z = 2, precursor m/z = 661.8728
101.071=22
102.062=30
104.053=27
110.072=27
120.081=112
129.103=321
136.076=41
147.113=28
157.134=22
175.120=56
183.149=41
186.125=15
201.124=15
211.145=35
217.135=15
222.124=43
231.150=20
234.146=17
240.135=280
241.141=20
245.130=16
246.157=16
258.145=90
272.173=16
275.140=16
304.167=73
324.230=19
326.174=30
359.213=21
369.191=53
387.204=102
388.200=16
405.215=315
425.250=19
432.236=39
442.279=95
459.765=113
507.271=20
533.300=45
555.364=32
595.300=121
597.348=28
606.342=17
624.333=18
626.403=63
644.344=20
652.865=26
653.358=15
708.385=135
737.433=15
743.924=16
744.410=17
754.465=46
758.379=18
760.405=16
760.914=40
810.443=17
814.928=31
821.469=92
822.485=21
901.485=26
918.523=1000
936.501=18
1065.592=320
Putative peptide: EKFPLLYWAR
Confidence: confident
Calculated monoisotopic mass: 1321.7183 Da; Matched intensity: 69%; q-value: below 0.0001; From protein: CBS domain protein/ACT domain protein (DVU_2774, Q727T0); Observed mass: 1321.731 Da
Fragment matches: 918.523 y7 | 1065.592 y8 | 405.215 b3 | 240.135 b2-H2O | 708.385 y5 | 595.300 y4 | 459.765 y7^2 | 120.081 imm(F) | 387.204 b3-H2O | 821.469 y6 | 258.145 b2 | 175.120 y1 | 533.300 y8^2 | 136.076 imm(Y) | 183.149 int. PL-CO | 432.236 y3 | 211.145 int. PL | 597.348 y9^2 | 652.865 precursor-H2O^2 | 324.230 int. PLL | 744.410 int. PLLYWA | 245.130 int. FP | 246.157 y2 | 653.358 precursor-NH3^2 | 217.135 int. FP-CO
Apparently also in the isolation window: AAGAHVVLTNKVPLDMSALQALPGLR, charge 4, m/z 661.38; its peaks: 442.279 y4 | 507.271 b6 | 555.364 y5 | 606.342 b7 | 626.403 y6 | 754.465 y7

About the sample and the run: Species listed for the study: Nitratidesulfovibrio vulgaris str. Hildenborough and Methanococcus maripaludis S2. The sample: material: whole cells; medium: CCMA medium, anaerobic, 37 °C; time: stationary phase. Protease used: trypsin. Spectra from Orbitrap Exploris 480, fragmentation method HCD.